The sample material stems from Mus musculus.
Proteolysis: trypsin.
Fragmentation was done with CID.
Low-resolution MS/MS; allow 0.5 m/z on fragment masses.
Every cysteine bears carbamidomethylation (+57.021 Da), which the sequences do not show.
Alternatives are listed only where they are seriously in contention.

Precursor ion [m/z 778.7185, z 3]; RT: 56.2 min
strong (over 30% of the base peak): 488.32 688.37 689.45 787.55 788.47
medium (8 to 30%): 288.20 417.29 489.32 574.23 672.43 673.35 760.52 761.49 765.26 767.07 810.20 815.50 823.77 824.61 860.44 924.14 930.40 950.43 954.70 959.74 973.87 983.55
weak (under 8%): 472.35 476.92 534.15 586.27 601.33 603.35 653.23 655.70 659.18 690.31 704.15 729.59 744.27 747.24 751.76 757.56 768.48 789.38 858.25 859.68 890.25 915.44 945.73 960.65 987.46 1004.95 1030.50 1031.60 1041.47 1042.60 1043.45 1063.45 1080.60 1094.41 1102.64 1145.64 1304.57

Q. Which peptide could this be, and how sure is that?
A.
* IVDRM(+15.99)DLAGDSDGWVSLAELR, very high, 99%

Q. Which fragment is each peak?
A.
y2+	288.20
y3+	417.29
y4+	488.32
y4+ iso1	489.32
y5+	601.33
b13-H2O++	672.43
y6+	688.37
y6+ iso1	689.45
y7+	787.55
b15++	823.77
b17++	924.14
b8+	930.40
b18-H2O++	950.43
b18++	959.74
b9+	987.46
y9+	1030.50
b20++	1080.60
b10+	1102.64
y10+	1145.64
b12+	1304.57

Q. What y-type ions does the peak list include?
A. y2, y3, y4, y5, y6, y7, y9 and y10.